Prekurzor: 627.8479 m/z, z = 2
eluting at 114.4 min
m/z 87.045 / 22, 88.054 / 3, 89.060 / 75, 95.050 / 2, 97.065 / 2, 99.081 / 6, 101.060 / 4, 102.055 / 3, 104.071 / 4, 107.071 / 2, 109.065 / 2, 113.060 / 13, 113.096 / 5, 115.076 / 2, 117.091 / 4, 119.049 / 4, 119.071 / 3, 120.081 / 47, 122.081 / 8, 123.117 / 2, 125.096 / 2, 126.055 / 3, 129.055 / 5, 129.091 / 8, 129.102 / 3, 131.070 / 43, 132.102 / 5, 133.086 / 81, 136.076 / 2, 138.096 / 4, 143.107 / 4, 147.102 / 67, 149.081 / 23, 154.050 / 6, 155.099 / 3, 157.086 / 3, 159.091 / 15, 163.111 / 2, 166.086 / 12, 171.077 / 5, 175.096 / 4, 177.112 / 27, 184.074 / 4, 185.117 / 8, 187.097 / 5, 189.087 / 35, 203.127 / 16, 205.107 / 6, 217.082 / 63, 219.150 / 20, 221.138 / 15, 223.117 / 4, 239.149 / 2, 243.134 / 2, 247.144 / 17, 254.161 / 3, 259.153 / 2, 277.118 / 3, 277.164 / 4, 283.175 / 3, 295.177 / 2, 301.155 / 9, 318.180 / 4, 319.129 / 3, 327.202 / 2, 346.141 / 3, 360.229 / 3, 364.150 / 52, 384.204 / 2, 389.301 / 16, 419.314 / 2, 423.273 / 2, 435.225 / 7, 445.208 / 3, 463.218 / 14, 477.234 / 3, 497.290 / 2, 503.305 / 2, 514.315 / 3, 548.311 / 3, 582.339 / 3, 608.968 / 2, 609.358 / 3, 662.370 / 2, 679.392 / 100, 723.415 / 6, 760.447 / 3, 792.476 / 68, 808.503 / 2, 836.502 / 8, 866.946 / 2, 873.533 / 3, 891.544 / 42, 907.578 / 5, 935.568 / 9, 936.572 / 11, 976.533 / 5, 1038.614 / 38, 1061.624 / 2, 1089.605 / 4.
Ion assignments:
y1 +F 166.086
y4 +RFI 582.339
y5 +P 679.392
y6 +L 792.476
y7 +V 891.544
y8 +F 1038.614
b2 +SE 217.082
b3 +F 364.150
b4 +V 463.218
b8 976.533
b9 +I 1089.605
y5-NH3 662.370
b3-H2O 346.141
b4-H2O 445.208
a2 189.087
a4 435.225
internal FV-CO 219.150
internal FV 247.144
internal PR 254.161
internal EF 277.118
internal FVL 360.229
internal LPRF 514.315
E immonium 102.055
F immonium 120.081
Possible identities:
#1 SEFVLPRFIF [0.99]
Molecular formula: C63H91N13O14 | Monoisotopic mass: 1253.6808 Da | Bond coverage: 7 of 9 | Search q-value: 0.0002 | Species: Homo sapiens

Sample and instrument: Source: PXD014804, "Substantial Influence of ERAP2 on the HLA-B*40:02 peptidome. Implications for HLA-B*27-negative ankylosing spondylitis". Taxon: Homo sapiens. Conditions of this sample: strain: HMy2.C1R transfected with HLA-B*40:02; material: B lymphoblastoid cells; extract: HLA class I-bound peptides (W6/32 immunoaffinity, acid elution). Prep note: protease digestion skipped. The fragmentation method was HCD, and the measurements were made on Q Exactive.